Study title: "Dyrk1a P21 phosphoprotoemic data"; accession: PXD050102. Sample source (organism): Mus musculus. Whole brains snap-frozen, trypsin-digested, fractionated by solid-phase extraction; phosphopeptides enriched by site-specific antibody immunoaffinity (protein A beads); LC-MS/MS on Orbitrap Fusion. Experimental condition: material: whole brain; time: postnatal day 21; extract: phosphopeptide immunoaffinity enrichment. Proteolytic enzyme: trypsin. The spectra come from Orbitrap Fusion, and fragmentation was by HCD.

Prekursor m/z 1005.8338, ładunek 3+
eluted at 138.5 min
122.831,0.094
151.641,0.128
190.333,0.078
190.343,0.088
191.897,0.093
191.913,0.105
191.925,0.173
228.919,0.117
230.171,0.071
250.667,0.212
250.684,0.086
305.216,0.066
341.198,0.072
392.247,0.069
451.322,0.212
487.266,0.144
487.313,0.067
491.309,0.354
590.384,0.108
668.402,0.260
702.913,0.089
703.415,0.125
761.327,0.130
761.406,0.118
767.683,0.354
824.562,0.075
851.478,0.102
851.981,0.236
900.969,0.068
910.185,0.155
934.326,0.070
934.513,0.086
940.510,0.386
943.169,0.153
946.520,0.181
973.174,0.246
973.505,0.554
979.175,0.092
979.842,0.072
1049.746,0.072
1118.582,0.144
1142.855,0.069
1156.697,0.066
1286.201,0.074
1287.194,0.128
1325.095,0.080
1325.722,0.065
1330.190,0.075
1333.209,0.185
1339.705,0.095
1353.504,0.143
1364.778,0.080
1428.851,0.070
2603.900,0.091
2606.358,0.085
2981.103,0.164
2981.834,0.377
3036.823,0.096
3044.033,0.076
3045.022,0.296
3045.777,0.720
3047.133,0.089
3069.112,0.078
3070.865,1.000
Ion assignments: y1 +K(+304.21) at 451.322, y4 +LFL at 824.562, y8^2+ at 668.402, b1 +(+304.21)-S at 392.247, b2 +V at 491.309, b3 +V at 590.384, y9-H3PO4^2+ at 702.913, y12-H3PO4^2+ at 851.478, b8-H3PO4 at 1118.582, prec-H3PO4^3+ at 973.174, whole tag at 305.216, y9-H3PO4^2+ M+1 at 703.415, prec-H3PO4^3+ M+1 at 973.505
Ranking: {"(+304.21)-SVVGIEC(+57.02)S(+79.97)PAES(+79.97)PERELFLK(+304.21)": 0.90}
Elemental formula: C114[13C]14H211N27[15N]4O45P2S; Monoisotopic mass: 3014.4722 Da; Mass error: +2.4 ppm; Intensity explained: 23%; Cleavages seen: 6 of 19; Organism: Mus musculus; Precursor neutral mass: 3014.480 Da